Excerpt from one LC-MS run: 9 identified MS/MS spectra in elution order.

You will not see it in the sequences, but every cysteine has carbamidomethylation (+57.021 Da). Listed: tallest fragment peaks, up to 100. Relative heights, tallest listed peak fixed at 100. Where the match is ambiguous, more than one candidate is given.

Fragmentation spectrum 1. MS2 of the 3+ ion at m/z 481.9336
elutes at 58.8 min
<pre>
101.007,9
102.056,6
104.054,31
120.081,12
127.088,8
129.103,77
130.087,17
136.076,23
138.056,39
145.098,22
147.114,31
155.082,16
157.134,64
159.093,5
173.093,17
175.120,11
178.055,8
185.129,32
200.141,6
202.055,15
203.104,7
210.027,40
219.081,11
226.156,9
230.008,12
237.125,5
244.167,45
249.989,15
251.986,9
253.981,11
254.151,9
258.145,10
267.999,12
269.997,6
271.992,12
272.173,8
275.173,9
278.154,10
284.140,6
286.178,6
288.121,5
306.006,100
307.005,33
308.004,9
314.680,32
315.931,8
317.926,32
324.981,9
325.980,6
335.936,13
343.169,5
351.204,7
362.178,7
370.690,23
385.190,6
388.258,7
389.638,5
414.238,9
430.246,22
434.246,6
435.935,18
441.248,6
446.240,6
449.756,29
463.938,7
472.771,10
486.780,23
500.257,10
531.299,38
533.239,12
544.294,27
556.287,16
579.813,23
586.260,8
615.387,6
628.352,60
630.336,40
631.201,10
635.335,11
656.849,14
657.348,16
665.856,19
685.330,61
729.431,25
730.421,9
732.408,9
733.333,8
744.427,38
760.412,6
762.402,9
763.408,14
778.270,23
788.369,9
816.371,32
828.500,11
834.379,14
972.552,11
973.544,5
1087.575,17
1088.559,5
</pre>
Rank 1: LATADGSVSLREPK
Match probability: 99%
Peak identities: 147.11 = y1; 244.17 = y2; 729.43 = y6; 828.50 = y7; 972.55 = y9; 486.78 = y9 2+; 1087.58 = y10; 544.29 = y10 2+; 579.81 = y11 2+; 630.34 = y12 2+; 665.86 = y13 2+; 185.13 = b2; 286.18 = b3; 129.10 = y1-H2O; 130.09 = y1-NH3; 226.16 = y2-H2O; 449.76 = y8-NH3 2+; 656.85 = y13-H2O 2+; 657.35 = y13-NH3 2+; 157.13 = a2; 288.12 = TAD internal; 102.06 = immonium E

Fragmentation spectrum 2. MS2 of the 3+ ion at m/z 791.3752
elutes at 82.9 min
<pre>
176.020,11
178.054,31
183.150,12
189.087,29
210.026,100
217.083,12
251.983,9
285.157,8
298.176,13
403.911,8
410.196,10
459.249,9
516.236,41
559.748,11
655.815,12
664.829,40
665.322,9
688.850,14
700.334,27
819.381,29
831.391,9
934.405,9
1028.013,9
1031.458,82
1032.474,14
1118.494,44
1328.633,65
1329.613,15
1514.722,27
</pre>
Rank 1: SETGTGNIVNAPLSPDTGSDHFR
Match probability: 90%
Peak identities: 459.25 = y3; 819.38 = y7; 410.20 = y7 2+; 934.41 = y8; 1031.46 = y9; 516.24 = y9 2+; 1118.49 = y10; 559.75 = y10 2+; 1328.63 = y12; 664.83 = y12 2+; 700.33 = y13 2+; 1028.01 = y20 2+; 217.08 = b2; 655.82 = y12-H2O 2+; 189.09 = a2; 285.16 = GNI internal; 298.18 = PLS internal

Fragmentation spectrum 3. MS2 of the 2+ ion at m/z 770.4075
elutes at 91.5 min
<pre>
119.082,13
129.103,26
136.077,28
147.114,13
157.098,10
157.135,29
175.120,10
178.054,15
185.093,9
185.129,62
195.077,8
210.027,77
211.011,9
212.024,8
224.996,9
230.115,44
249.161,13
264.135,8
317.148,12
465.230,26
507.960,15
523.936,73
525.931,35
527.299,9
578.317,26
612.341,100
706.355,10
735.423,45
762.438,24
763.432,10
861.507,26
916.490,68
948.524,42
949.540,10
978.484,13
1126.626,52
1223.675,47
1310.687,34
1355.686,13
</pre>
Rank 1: TQSPPLPLAEMEVK
Match probability: 90%
Peak identities: 147.11 = y1; 706.36 = y6; 916.49 = y8; 1126.63 = y10; 1223.68 = y11; 612.34 = y11 2+; 230.12 = b2; 317.15 = b3; 129.10 = y1-H2O

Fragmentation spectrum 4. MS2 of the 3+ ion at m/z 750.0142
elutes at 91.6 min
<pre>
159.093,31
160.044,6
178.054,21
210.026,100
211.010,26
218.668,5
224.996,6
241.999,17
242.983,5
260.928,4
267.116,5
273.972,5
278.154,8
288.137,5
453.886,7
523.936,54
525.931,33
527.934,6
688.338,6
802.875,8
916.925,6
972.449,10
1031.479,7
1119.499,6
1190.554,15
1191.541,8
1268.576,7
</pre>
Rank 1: WTQEVNDGKASTDEYFVMK
Match probability: 90%
Peak identities: 278.15 = y2; 1119.50 = y9; 1190.55 = y10; 688.34 = y12 2+; 802.88 = y14 2+; 916.93 = y16 2+; 1031.48 = y18 2+; 288.14 = b2; 972.45 = y17-NH3 2+; 159.09 = immonium W

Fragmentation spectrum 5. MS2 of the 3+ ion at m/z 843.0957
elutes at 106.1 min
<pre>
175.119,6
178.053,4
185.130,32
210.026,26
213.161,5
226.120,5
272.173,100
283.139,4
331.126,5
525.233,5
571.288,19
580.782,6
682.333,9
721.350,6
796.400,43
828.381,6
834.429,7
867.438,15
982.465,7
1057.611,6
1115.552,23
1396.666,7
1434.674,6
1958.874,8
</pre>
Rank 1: IALPANVMAHINSAAADAPQPSDPR
Match probability: 90%
Peak identities: 175.12 = y1; 272.17 = y2; 571.29 = y5; 796.40 = y7; 867.44 = y8; 982.47 = y9; 1396.67 = y14; 1115.55 = y22 2+; 185.13 = b2; 226.12 = PQ internal; 525.23 = PQPSD internal

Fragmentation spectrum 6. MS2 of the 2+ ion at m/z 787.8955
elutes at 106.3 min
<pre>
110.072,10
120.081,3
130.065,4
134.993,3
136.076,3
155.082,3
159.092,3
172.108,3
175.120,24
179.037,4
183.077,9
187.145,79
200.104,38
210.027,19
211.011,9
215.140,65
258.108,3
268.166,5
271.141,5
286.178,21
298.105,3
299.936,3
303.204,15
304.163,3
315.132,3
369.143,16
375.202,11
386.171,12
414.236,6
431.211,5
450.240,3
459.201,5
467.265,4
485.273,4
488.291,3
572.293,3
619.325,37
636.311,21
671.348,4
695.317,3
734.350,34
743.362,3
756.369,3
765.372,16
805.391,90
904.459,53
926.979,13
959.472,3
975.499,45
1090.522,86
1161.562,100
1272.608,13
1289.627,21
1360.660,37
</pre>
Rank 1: TLAQADAVADMLAER
Match probability: 99%
Peak identities: 175.12 = y1; 304.16 = y2; 375.20 = y3; 488.29 = y4; 619.33 = y5; 734.35 = y6; 805.39 = y7; 904.46 = y8; 975.50 = y9; 1090.52 = y10; 1161.56 = y11; 1289.63 = y12; 1360.66 = y13; 215.14 = b2; 286.18 = b3; 414.24 = b4; 485.27 = b5; 671.35 = b7; 1272.61 = y12-NH3; 636.31 = y12-H2O 2+; 268.17 = b3-H2O; 467.27 = b5-H2O; 187.15 = a2; 172.11 = AQ-CO internal; 200.10 = AQ internal; 258.11 = ADA internal; 271.14 = AQA internal; 315.13 = QAD internal; 386.17 = AQAD internal

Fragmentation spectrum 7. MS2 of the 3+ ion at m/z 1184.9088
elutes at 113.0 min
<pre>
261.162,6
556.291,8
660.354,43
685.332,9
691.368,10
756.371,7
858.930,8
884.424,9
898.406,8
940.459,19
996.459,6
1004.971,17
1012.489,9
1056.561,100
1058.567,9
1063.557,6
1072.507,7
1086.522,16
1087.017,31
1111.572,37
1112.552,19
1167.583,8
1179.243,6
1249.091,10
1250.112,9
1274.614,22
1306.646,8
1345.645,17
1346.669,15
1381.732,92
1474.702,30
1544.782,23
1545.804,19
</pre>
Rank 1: FLASHEAQQVYAEKNYEYPVEPGLEPSETVK
Match probability: 99%
Peak identities: 660.35 = y6; 1056.56 = y10; 1381.73 = y13; 691.37 = y13 2+; 1544.78 = y14; 261.16 = b2; 556.29 = b5; 685.33 = b6; 756.37 = b7; 884.42 = b8; 1012.49 = b9; 1111.57 = b10; 1274.61 = b11; 1345.65 = b12; 1474.70 = b13; 858.93 = b15 2+; 940.46 = b16 2+; 1004.97 = b17 2+; 1086.52 = b18 2+; 1249.09 = b21 2+; 1167.58 = y11-H2O; 996.46 = b17-NH3 2+; 1179.24 = precursor-NH3 3+; 1087.02 = b18 2+ M+1

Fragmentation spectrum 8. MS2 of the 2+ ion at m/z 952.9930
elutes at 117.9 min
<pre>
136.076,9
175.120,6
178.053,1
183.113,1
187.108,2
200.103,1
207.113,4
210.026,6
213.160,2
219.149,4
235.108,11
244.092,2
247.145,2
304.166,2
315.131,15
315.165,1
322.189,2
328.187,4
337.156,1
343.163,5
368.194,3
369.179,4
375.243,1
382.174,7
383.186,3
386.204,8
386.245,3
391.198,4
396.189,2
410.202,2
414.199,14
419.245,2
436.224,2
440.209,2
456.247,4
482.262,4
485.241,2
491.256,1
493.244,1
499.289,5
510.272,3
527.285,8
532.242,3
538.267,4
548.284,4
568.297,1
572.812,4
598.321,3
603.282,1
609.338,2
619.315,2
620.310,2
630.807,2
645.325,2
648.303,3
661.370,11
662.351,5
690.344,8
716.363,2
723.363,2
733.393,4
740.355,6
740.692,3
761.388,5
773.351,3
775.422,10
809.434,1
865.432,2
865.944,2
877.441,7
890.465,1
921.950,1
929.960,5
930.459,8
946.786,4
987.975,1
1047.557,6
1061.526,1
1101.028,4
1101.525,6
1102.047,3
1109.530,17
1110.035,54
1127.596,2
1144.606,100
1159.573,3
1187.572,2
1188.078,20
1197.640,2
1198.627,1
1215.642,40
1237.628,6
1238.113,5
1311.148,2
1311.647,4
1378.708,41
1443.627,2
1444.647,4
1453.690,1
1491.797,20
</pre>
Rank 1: AGADVLYAPGITDIEMIR
Match probability: 99%
Peak identities: 175.12 = y1; 419.25 = y3; 548.28 = y4; 661.37 = y5; 877.44 = y7; 1047.56 = y9; 1144.61 = y10; 572.81 = y10 2+; 1215.64 = y11; 1378.71 = y12; 1491.80 = y13; 200.10 = b3; 315.13 = b4; 414.20 = b5; 527.29 = b6; 690.34 = b7; 761.39 = b8; 1127.60 = y10-NH3; 1197.64 = y11-H2O; 1198.63 = y11-NH3; 396.19 = b5-H2O; 386.20 = a5; 499.29 = a6; 662.35 = a7; 733.39 = a8; 207.11 = YA-CO internal; 213.16 = VL internal; 235.11 = YA internal; 244.09 = GAD internal; 328.19 = DVL internal; 343.16 = GADV internal; 136.08 = immonium Y

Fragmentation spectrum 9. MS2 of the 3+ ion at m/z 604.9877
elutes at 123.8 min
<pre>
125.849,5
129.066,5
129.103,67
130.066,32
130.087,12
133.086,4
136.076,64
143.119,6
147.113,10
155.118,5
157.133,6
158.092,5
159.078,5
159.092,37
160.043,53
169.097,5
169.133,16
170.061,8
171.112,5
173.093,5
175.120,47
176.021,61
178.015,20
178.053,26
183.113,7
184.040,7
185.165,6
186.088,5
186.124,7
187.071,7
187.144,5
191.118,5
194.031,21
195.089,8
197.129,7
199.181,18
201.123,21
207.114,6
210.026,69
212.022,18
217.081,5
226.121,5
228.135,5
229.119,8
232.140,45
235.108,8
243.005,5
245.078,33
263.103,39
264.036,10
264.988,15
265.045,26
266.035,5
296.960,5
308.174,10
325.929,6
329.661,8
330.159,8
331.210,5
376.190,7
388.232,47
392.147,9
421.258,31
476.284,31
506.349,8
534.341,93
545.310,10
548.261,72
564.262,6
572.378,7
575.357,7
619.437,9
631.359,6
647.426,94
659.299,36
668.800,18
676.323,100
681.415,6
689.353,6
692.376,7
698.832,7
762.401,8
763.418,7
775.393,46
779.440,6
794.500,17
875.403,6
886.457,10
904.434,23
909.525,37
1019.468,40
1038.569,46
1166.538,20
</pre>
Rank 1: HGLLLIFDEVQCGVGR
Match probability: 99%
Peak identities: 175.12 = y1; 232.14 = y2; 331.21 = y3; 388.23 = y4; 548.26 = y5; 676.32 = y6; 775.39 = y7; 904.43 = y8; 1019.47 = y9; 1166.54 = y10; 195.09 = b2; 308.17 = b3; 421.26 = b4; 534.34 = b5; 647.43 = b6; 794.50 = b7; 909.53 = b8; 1038.57 = b9; 158.09 = y1-NH3; 659.30 = y6-NH3; 506.35 = a5; 201.12 = EV-CO internal; 217.08 = DE-CO internal; 228.14 = VQ internal; 229.12 = EV internal; 235.11 = FD-CO internal; 245.08 = DE internal; 263.10 = FD internal; 376.19 = IFD internal; 392.15 = FDE internal

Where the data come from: Cleaved with trypsin. Tandem mass spectra were obtained on Q Exactive.